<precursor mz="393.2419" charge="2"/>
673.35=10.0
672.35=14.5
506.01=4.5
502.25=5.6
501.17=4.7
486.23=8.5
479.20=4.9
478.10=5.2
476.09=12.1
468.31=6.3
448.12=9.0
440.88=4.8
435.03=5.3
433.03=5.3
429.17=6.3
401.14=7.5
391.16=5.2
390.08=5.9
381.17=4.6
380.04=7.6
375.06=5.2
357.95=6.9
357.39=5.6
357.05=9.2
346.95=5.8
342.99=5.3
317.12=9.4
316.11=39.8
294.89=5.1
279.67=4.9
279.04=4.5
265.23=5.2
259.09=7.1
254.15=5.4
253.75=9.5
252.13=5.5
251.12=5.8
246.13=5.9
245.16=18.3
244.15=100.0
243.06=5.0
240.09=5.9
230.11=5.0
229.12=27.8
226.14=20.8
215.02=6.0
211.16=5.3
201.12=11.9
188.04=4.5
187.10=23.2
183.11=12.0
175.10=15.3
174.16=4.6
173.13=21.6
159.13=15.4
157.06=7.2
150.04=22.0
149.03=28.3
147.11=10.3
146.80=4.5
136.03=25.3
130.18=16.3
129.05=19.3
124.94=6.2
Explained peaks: 129.05 (y1-H2O); 147.11 (y1); 173.13 (a2); 183.11 (b2-H2O); 201.12 (b2); 226.14 (y2-H2O); 244.15 (y2); 429.17 (b4); 468.31 (y4-H2O); 486.23 (y4); 672.35 (y6)
Best match: LSVEIPK
Certainty: 0.99
PTMs: none | Molecular formula: C36H64N8O11 | Matched intensity: 32% | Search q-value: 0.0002 | Order not shown by the fragments: none

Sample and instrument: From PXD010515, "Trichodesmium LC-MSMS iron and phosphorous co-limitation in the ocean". Sample from Trichodesmium erythraeum IMS101. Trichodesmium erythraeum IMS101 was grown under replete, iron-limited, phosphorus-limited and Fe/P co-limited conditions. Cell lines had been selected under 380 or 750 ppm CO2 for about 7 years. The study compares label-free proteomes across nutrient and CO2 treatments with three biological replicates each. The digestion used trypsin. Data were collected on Orbitrap Fusion. Fragments were measured at unit resolution, so match them within 0.5 m/z.